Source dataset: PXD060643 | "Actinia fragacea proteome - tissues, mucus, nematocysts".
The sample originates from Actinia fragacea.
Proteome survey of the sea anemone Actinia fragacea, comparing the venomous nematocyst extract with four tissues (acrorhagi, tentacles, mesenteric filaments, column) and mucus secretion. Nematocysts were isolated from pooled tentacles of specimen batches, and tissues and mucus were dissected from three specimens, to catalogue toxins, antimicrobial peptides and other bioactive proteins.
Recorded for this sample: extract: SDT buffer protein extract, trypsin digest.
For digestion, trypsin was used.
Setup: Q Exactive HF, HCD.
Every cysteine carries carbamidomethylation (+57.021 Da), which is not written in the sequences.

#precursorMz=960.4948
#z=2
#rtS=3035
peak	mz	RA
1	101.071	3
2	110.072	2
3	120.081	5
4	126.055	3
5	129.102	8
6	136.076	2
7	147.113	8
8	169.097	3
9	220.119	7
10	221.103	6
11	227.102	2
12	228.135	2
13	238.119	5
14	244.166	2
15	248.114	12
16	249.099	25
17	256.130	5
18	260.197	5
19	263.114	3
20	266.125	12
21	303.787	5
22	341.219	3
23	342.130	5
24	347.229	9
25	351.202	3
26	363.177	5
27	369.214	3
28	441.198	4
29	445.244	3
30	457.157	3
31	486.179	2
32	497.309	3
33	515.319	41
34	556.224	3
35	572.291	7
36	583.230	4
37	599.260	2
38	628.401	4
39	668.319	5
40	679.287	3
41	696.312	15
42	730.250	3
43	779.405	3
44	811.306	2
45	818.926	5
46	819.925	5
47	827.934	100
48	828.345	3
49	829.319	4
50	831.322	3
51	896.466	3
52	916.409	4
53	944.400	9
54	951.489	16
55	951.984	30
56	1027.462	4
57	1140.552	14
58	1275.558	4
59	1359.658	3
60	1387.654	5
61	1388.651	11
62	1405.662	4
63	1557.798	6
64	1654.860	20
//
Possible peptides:
1. QHPPCNNIPSFLPASLK [almost certain, 99%]
Formula: C86H134N24O24S | Cleavages seen: 8 of 16 | Source protein: Failed axon connections homolog (LOC116292858, A0A6P8HM51)
Explained peaks: 147.113: y1+, 260.197: y2+, 347.229: y3+, 515.319: y5+, 628.401: y6+, 1557.798: y14+, 779.405: y14++, 1654.860: y15+, 827.934: y15++, 896.466: y16++, 266.125: b2+, 363.177: b3+, 1405.662: b12+, 129.102: y1-H2O+, 497.309: y5-H2O+, 818.926: y15-H2O++, 248.114: b2-H2O+, 249.099: b2-NH3+, 831.322: b7-NH3+, 944.400: b8-NH3+, 1275.558: b11-NH3+, 1387.654: b12-H2O+, 1388.651: b12-NH3+, 101.071: a1+, 951.489: precursor-H2O++, 951.984: precursor-NH3++, 169.097: internal PA, 228.135: internal NI, 238.119: internal PAS-H2O, 256.130: internal PAS, 369.214: internal LPAS, 445.244: internal IPSF, 486.179: internal PCNN, 583.230: internal PPCNN, 599.260: internal PCNNI, 696.312: internal PPCNNI, 110.072: imm. H, 120.081: imm. F